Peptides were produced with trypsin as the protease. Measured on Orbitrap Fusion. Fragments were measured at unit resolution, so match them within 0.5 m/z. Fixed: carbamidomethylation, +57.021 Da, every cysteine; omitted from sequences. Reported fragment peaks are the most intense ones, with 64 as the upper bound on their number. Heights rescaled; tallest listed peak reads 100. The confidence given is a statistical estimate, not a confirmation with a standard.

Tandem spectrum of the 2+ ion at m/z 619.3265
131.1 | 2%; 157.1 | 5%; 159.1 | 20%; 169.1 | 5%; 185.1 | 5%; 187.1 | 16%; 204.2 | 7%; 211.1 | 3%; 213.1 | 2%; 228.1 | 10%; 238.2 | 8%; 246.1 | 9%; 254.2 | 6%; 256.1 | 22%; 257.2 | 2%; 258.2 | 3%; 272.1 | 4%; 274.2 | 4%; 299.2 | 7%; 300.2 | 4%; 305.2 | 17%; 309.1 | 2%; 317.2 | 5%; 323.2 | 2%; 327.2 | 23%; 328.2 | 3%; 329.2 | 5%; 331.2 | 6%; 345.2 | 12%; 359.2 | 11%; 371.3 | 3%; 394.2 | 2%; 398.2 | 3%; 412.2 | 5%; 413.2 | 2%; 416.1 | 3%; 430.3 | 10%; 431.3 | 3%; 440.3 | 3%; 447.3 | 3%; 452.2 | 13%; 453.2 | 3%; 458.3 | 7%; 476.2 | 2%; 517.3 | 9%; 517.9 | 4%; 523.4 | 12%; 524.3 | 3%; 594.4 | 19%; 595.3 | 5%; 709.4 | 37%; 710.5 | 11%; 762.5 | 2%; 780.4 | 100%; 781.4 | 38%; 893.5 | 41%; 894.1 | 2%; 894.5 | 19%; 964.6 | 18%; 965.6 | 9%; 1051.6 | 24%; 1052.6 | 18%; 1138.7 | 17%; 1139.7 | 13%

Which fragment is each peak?
159.1: a2
169.1: b2-H2O
187.1: b2
204.2: y2
246.1: a3
256.1: b3-H2O
274.2: b3
305.2: y3
317.2: a4
327.2: b4-H2O
345.2: b4
430.3: a5
440.3: b5-H2O
447.3: y9++
452.2: y4
453.2: y4 13C
458.3: b5
517.3: y11-H2O++
523.4: y5
524.3: y5 13C
594.4: y6
595.3: y6 13C
709.4: y7
710.5: y7 13C
762.5: y8-H2O
780.4: y8
781.4: y8 13C
893.5: y9
964.6: y10
965.6: y10 13C
1051.6: y11
1052.6: y11 13C
1138.7: y12
1139.7: y12 13C

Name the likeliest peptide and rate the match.
VSSAIADAAFTGK (confidence 99%)

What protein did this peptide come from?
Nitrogen regulatory protein P-II (Nmar_1523, A9A4W5), residues 76 to 88.